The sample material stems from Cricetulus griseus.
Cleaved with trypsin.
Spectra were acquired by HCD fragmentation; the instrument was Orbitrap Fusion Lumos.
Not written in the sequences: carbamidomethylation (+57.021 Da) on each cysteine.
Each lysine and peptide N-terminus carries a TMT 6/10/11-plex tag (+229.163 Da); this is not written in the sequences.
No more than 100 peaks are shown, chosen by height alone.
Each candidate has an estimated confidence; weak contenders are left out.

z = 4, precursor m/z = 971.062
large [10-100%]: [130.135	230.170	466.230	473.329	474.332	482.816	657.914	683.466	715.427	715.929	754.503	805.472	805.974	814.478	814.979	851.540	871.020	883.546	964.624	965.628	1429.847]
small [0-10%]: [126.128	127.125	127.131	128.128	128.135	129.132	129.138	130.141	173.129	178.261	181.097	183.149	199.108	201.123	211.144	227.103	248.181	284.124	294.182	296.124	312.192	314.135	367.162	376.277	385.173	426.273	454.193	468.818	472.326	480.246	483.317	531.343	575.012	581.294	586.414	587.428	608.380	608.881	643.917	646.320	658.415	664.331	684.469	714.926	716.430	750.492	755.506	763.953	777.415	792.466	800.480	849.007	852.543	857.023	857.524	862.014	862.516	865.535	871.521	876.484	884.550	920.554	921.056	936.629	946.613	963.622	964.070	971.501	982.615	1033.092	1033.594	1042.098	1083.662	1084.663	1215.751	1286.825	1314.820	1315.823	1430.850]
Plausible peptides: {"KYTLPPGVDPTLVSSSLSPEGTLTVEAPLPK": 0.99}
Modifications: only the fixed ones | Share of listed intensity explained: 91% | Bond coverage: 21 of 30 | Measured neutral mass: 3880.219 Da
Fragment assignments: 126.13 -> reporter, 127.13 -> reporter, 127.13 -> reporter, 128.13 -> reporter, 128.14 -> reporter, 129.13 -> reporter, 129.14 -> reporter, 130.14 -> reporter, 130.14 -> reporter, 173.13 -> int. SL-28, 181.10 -> int. PT-18, 183.15 -> int. LP-28, 199.11 -> int. PT, 201.12 -> int. SL, 211.14 -> int. LP, 227.10 -> int. PE, 230.17 -> intact tag, 284.12 -> int. PEG, 294.18 -> int. TLP-18, 296.12 -> int. DPT-18, 312.19 -> int. TLP, 314.14 -> int. DPT, 376.28 -> y1, 385.17 -> int. PEGT, 426.27 -> b3(2+), 466.23 -> int. PPGVD, 473.33 -> y2, 474.33 -> y2 M+1, 482.82 -> b4(2+), 483.32 -> b4(2+) M+1, 531.34 -> b5(2+), 586.41 -> y3, 587.43 -> b1, 608.38 -> b7(2+), 608.88 -> b7(2+) M+1, 657.91 -> b8(2+), 658.42 -> b8(2+) M+1, 683.47 -> y4, 684.47 -> y4 M+1, 715.43 -> b9(2+), 715.93 -> b9(2+) M+1, 716.43 -> b9(2+) M+2, 750.49 -> b2, 754.50 -> y5, 755.51 -> y5 M+1, 763.95 -> b10(2+), 805.47 -> b11-18(2+), 805.97 -> b11-18(2+) M+1, 814.48 -> b11(2+), 814.98 -> b11(2+) M+1, 851.54 -> b3, 852.54 -> b3 M+1, 862.01 -> b12-18(2+), 862.52 -> b12-18(2+) M+1, 865.54 -> y6-18, 871.02 -> b12(2+), 871.52 -> b12(2+) M+1, 883.55 -> y6, 884.55 -> y6 M+1, 920.55 -> b13(2+), 921.06 -> b13(2+) M+1, 936.63 -> a4, 946.61 -> b4-18, 964.07 -> b14(2+), 964.62 -> b4, 965.63 -> b4 M+1, 982.62 -> y7, 1042.10 -> b16-18(2+), 1083.66 -> y8, 1084.66 -> y8 M+1, 1215.75 -> b7, 1286.83 -> a8, 1314.82 -> b8, 1315.82 -> b8 M+1, 1429.85 -> b9, 1430.85 -> b9 M+1